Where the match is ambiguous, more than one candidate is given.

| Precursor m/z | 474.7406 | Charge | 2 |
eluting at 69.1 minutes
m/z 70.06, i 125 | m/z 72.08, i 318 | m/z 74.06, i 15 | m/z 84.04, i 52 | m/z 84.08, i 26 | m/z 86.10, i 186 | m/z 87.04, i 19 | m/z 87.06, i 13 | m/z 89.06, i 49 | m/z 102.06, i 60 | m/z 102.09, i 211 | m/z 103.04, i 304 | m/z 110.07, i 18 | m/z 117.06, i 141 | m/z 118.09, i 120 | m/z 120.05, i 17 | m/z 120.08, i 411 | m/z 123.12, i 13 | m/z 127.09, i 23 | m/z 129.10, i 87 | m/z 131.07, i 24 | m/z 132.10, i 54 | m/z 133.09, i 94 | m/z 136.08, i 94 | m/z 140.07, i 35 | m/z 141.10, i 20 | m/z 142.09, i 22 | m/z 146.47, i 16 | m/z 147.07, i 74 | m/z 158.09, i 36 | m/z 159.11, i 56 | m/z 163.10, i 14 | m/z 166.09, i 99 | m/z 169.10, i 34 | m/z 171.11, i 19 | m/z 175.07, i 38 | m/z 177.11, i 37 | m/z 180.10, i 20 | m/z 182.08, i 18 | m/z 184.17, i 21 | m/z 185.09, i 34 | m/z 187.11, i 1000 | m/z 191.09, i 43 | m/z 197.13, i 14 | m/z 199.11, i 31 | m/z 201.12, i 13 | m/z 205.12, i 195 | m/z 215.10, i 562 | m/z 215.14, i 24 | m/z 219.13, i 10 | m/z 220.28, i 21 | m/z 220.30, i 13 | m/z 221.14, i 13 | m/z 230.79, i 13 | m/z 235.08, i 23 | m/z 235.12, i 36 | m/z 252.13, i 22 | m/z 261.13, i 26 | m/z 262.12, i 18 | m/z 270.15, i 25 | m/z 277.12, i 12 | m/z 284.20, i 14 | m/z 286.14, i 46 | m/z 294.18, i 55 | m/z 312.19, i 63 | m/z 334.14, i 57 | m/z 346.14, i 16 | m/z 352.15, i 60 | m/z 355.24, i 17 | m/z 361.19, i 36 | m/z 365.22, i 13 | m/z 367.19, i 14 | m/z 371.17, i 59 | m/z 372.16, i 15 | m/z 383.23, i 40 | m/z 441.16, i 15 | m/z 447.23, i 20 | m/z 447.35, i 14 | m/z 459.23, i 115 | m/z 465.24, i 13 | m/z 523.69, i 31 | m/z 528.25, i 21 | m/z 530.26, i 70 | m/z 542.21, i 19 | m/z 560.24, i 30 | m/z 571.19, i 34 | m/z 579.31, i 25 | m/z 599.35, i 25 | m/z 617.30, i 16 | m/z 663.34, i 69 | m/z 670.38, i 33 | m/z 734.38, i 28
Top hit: DVAPTLM(ox)SV (confidence 0.99)
Elemental formula: C40H69N9O15S
Theoretical neutral mass: 947.4634 Da
Cleavages seen: 6 of 8
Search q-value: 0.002
Protein match: Cadherin-1 (CDH1, P12830)
Peaks accounted for: Imm-P 70.06; Imm-V 72.08; Imm-T 74.06; Imm-L/I 86.10; y(1) 118.09; internal AP-CO 141.10; internal AP 169.10; internal VA 171.11; a(2) 187.11; internal TL-H2O 197.13; internal PT 199.11; y(2) 205.12; b(2) 215.10; internal TL 215.14; internal M(ox)S 235.08; internal APT-H2O 252.13; internal LM(ox) 261.13; internal APT 270.15; b(3) 286.14; internal PTL-H2O 294.18; internal PTL 312.19; y(3)-H2O 334.14; y(3) 352.15; internal APTL 383.23; y(4)-H2O 447.23; internal PTLM(ox) 459.23; y(4) 465.24; y(6) 663.34; y(7)-CH4SO 670.38; y(7) 734.38

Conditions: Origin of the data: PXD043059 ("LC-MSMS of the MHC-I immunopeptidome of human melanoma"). The sample was sourced from Homo sapiens. Conditions of this sample: extract: MHC class I immunoprecipitated peptides. The experiment did not involve protease digestion of the sample. Acquired on orbitrap.